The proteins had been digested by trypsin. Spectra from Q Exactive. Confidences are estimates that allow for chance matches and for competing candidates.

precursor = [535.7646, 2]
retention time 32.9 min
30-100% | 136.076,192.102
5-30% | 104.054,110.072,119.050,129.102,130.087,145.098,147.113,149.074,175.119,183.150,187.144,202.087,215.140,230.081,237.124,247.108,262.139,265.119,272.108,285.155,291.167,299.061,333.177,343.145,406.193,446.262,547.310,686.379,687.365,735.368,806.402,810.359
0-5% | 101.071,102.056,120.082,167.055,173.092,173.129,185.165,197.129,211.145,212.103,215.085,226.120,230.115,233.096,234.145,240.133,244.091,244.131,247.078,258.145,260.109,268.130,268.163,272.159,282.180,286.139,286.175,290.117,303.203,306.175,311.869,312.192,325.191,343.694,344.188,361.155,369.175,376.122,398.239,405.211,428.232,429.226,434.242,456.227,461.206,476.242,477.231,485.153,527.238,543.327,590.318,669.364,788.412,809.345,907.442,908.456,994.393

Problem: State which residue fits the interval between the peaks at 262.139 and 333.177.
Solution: Taking the difference yields 71.038, in agreement with alanine (A), residue mass 71.037.

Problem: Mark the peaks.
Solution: 147.113 [y1 +K], 262.139 [y2 +D], 333.177 [y3 +A], 446.262 [y4 +L], 547.310 [y5 +T], 735.368 [y7 +GM], 806.402 [y8 +A], 265.119 [b2 +YT], 129.102 [y1-H2O], 130.087 [y1-NH3], 244.131 [y2-H2O], 247.108 [b2-H2O], 237.124 [a2], 145.098 [TA-CO internal], 173.092 [TA internal], 187.144 [TL-CO internal], 197.129 [TL-H2O internal], 212.103 [TAG-H2O internal], 215.085 [MT-H2O internal], 215.140 [TL internal], 230.115 [TAG internal], 233.096 [MT internal], 260.109 [AGM internal], 268.163 [TLA-H2O internal], 272.108 [GMT-H2O internal], 286.175 [TLA internal], 290.117 [GMT internal], 361.155 [TAGM internal], 104.054 [imm(M)], 136.076 [imm(Y)]

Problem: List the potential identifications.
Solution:
1) YTAGMTLADK - 99%